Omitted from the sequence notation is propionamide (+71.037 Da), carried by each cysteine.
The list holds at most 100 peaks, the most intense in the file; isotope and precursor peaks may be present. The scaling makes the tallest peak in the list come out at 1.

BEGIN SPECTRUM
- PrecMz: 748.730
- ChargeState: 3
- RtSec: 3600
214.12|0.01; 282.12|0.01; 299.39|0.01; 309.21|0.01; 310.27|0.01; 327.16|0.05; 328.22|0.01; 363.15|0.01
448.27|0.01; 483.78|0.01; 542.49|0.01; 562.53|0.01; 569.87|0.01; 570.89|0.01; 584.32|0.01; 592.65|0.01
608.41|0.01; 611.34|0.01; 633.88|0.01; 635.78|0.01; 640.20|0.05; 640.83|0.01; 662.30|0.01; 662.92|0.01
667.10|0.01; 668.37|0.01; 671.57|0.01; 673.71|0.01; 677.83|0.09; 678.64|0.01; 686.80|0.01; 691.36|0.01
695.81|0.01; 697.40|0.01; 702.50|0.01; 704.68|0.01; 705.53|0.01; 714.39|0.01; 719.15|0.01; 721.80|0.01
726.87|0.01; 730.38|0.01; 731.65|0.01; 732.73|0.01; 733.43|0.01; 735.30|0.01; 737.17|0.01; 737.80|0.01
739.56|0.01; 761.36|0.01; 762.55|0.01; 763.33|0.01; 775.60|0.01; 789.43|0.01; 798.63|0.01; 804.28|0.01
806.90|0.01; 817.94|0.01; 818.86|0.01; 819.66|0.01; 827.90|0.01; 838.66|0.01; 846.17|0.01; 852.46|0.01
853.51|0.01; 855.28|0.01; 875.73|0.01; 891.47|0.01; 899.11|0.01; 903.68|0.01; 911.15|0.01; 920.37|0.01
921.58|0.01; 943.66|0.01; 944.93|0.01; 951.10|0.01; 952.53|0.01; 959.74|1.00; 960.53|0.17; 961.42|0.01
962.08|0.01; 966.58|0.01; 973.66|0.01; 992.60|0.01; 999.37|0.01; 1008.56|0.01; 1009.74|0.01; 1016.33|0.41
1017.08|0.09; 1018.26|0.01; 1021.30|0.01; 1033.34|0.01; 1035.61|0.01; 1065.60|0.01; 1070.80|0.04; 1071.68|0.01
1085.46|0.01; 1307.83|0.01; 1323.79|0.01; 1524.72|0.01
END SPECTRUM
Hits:
* NVIPALIAEGQGDKGGIYWSR, 60%
Ions assigned: 327.16 -> b3+, 677.83 -> y19+++, 959.74 -> y18++, 1016.33 -> y19++

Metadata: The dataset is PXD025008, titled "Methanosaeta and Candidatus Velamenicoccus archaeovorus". Sample details: run type: fraction series; organism: Methanosaeta and Candidatus Velamenicoccus archaeovorus (enrichment culture); material: cells; medium: methanogenic medium with limonene as carbon source; extract: 10 000 S pellet (10kS cells); fraction: gel slice 02. Protease: trypsin. The measurements used LTQ Orbitrap Velos as the mass spectrometer and CID for fragmentation. Expect fragment mass errors of up to 0.5 m/z.